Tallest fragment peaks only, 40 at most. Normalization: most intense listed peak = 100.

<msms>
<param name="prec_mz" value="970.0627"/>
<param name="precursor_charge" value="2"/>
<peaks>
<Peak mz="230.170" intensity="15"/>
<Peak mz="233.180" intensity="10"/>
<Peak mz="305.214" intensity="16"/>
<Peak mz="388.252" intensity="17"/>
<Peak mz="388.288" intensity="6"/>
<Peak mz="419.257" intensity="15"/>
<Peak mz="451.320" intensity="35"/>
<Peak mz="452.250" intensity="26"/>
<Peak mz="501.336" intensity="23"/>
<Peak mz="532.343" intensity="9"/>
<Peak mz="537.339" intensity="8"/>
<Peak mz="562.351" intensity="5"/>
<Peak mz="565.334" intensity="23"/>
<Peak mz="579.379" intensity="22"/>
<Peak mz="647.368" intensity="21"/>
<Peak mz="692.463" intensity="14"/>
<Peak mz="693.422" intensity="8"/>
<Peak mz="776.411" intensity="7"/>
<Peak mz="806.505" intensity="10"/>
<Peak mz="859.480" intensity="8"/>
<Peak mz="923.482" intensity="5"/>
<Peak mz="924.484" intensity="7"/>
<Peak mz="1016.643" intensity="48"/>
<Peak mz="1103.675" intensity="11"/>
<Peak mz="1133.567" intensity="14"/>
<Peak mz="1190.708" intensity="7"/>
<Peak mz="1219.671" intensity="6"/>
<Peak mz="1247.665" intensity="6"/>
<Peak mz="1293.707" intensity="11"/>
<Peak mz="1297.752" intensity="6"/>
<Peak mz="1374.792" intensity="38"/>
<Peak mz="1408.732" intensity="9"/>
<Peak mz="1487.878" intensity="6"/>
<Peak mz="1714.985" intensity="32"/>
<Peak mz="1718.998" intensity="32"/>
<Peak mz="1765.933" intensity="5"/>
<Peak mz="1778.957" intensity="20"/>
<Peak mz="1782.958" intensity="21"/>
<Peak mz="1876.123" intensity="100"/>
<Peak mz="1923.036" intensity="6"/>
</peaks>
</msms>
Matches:
1. (+304.21)-M(+15.99)LPSSSPGGLLQK(+304.21): 99%
Modifications: a TMTpro tag on the N-terminus, oxidation on M1 and a TMTpro tag on K13
Calculated monoisotopic mass: 1938.1105 Da
Error: +0.2 ppm
Explained intensity: 45%
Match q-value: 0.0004
Precursor neutral mass: 1938.111 Da
Peaks accounted for: 305.21 is whole tag, 451.32 is y1, 452.25 is b1, 501.34 is b2-CH4SO, 537.34 is a2, 562.35 is y2-NH3, 565.33 is b2, 579.38 is y2, 692.46 is y3, 859.48 is b6-CH4SO, 923.48 is b6, 1016.64 is y7, 1103.68 is y8, 1190.71 is y9, 1219.67 is a10, 1247.67 is b10, 1374.79 is y11, 1487.88 is y12

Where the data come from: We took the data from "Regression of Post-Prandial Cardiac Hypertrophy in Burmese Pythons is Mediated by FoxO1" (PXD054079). The sample was obtained from Python bivittatus. Sample conditions: material: heart ventricle tissue; mixed: pooled feeding timepoints (TMT multiplex). The proteins had been digested by trypsin. The instrument was Q Exactive HF-X. Peaks come from MaxQuant's processed lists, in which most multiply charged fragments are given as 1+.